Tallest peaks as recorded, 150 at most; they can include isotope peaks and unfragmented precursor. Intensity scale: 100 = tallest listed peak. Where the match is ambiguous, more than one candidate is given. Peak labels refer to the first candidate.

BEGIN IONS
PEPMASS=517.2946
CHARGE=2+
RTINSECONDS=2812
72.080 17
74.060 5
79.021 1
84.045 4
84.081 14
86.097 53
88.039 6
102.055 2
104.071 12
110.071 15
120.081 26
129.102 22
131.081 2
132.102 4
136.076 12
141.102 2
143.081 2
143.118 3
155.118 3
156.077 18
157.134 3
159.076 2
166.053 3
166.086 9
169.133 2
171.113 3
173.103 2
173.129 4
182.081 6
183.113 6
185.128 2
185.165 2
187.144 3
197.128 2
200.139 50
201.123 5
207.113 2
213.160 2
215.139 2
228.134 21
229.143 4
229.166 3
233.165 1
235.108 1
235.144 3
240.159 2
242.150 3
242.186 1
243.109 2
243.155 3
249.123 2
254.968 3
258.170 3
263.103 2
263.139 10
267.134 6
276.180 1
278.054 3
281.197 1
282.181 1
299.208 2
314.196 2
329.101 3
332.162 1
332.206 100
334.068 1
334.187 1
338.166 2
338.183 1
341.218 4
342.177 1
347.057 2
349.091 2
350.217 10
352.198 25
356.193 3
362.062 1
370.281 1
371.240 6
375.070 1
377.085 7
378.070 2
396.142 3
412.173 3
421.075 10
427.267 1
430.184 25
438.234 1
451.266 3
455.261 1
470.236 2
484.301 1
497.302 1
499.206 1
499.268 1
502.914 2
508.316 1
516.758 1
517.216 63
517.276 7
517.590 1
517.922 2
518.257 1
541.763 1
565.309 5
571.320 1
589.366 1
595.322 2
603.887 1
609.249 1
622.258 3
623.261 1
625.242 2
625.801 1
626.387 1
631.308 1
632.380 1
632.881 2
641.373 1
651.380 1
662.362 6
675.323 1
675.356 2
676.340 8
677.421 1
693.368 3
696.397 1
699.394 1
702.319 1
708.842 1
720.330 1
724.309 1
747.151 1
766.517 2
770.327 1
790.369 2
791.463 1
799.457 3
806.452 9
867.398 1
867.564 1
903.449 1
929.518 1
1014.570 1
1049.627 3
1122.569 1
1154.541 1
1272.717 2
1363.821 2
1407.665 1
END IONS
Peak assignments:
- 156.077: y1 +H
- 352.198: y3 +PV
- 451.266: y4 +V
- 565.309: y5 +N
- 693.368: y6 +Q
- 806.452: y7 +I
- 228.134: b2 +NI
- 341.218: b3 +I
- 334.187: y3-H2O
- 676.340: y6-NH3
- 200.139: a2
- 342.177: int. QNV
- 356.193: int. IQN
- 455.261: int. IQNV
- 72.080: imm(V)
- 84.045: imm(Q-NH3)
- 86.097: imm(L/I)
- 110.071: imm(H)
Proposed peptide: NIIQNVPVH, probability 0.99
Modifications: none; Chemical formula: C46H76N14O13; Theoretical neutral mass: 1032.5716 Da; Precursor mass error: +2.9 ppm; Share of listed intensity explained: 30%; Bonds covered: 6 of 8; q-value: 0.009; Source protein: Protein furry homolog-like (FRYL, O94915); Neutral mass: 1032.575 Da; Order not fixed by the main ion series: N1-I2, P7-V8

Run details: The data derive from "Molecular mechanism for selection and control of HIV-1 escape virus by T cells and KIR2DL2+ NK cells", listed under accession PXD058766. The study's record names Homo sapiens and Human immunodeficiency virus 1. Undigested sample; no protease applied. Acquired on Q Exactive HF.